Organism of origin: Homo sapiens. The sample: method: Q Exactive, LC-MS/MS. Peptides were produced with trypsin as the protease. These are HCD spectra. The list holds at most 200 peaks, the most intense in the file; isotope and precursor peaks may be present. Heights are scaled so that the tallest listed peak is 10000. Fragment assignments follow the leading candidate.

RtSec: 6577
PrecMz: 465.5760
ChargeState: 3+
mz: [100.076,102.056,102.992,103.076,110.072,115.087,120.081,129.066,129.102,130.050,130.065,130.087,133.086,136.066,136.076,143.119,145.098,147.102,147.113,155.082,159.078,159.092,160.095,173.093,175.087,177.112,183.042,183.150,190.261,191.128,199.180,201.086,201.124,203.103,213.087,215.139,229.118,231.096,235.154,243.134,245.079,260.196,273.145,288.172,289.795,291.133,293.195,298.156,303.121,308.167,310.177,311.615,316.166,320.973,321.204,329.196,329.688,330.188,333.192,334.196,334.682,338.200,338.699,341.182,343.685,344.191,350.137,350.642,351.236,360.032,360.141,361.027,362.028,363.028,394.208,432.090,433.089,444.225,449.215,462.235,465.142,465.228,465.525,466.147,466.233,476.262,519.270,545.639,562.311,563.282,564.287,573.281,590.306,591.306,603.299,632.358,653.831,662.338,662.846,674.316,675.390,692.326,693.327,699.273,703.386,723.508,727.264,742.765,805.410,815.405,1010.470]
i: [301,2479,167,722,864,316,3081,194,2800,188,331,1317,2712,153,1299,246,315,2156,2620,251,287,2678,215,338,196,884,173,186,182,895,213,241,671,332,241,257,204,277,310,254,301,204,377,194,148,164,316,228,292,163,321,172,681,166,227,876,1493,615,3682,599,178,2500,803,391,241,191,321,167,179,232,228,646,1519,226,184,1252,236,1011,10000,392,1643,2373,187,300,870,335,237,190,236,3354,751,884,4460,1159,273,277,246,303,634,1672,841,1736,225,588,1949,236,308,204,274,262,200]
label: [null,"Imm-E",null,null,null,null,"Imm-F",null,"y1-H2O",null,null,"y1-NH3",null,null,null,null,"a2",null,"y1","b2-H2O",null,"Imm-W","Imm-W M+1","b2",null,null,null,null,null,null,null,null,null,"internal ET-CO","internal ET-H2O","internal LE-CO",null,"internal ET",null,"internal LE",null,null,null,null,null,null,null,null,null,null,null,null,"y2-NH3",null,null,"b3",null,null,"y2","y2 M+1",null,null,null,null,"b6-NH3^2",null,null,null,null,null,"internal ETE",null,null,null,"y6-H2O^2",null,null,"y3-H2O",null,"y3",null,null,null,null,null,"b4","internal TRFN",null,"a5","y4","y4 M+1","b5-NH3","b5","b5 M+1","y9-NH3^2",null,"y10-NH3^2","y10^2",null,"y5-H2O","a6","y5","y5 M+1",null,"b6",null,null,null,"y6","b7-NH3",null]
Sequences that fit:
  ATRFNLETEWK	confident, 99%
Formula: C63H95N17O19 | Cleavages seen: 10 of 10 | Protein match: Dynamin-like GTPase OPA1, mitochondrial (OPA1, O60313) | Organism: Homo sapiens | Precursor neutral mass: 1393.706 Da